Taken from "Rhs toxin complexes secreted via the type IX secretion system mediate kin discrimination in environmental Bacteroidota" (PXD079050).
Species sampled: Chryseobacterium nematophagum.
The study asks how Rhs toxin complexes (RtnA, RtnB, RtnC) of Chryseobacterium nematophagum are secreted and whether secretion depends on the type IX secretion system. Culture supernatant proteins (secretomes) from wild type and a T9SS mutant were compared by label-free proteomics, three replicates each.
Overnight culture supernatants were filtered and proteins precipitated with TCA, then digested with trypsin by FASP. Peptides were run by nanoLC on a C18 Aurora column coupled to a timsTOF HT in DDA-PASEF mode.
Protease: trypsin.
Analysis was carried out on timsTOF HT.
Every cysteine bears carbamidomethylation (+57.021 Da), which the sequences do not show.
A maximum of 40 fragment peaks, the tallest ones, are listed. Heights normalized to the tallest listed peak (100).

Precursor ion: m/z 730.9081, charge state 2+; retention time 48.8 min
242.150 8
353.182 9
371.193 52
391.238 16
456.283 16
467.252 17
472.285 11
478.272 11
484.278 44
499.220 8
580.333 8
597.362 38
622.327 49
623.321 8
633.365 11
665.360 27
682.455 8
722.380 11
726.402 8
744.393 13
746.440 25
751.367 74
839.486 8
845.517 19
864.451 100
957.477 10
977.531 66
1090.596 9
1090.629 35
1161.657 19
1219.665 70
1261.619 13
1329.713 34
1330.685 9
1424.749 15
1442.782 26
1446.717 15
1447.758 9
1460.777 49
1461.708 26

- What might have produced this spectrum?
  IQELLLEGSMLSK
Conf.: 99%

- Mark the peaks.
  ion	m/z
b2	242.15
b3-H2O	353.18
b3	371.19
a4	456.28
b4-NH3	467.25
y4	478.27
b4	484.28
b5-NH3	580.33
b5	597.36
y6	622.33
y12-H2O++	665.36
y7	751.37
b7	839.49
y8	864.45
y9	977.53
y10	1090.63
y11	1219.67
y12-H2O	1329.71
y12-NH3	1330.69